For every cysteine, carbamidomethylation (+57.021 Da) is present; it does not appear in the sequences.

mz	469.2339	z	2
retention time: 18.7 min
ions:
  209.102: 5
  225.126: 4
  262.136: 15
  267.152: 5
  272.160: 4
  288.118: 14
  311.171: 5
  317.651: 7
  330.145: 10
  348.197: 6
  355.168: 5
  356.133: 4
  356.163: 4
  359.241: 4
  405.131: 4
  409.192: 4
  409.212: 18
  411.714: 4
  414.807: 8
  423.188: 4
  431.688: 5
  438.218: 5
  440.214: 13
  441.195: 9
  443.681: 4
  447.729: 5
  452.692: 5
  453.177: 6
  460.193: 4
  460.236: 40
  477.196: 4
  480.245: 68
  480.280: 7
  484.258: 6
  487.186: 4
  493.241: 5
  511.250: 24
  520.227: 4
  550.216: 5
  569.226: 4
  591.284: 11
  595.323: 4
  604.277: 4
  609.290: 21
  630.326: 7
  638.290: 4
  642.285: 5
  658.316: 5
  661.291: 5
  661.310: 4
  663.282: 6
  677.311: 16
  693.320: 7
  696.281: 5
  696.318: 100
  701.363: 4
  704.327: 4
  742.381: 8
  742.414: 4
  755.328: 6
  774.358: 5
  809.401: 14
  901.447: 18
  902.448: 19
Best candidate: QLSEAFDK
Certainty: 0.99
Other contenders: none close
Chemical formula: C41H64N10O15; Cleavages seen: 6 of 7; From protein: Iron compound ABC transporter, periplasmic iron (BruAb2_0553, Q578G4); Residues: 306-313; Organism: Brucella abortus; Measured neutral mass: 936.453 Da
Marked peaks: [(696.318, "y6"), (480.245, "y4"), (460.236, "parent-H2O 2+"), (511.250, "b5-H2O"), (609.290, "y5"), (409.212, "y3"), (262.136, "y2"), (809.401, "y7"), (288.118, "int. SEA"), (440.214, "b4-H2O"), (591.284, "y5-H2O"), (441.195, "b4-NH3"), (658.316, "b6-H2O"), (311.171, "b3-H2O"), (225.126, "b2-NH3")]

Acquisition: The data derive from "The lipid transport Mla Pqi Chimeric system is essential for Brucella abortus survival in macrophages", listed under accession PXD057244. The origin of the sample is Brucella abortus. Conditions of this sample: material: cell lysate; extract: Strep-tag affinity pull-down of MpcA (MagStrep XT beads). Proteins were digested with trypsin. Acquired on timsTOF Pro.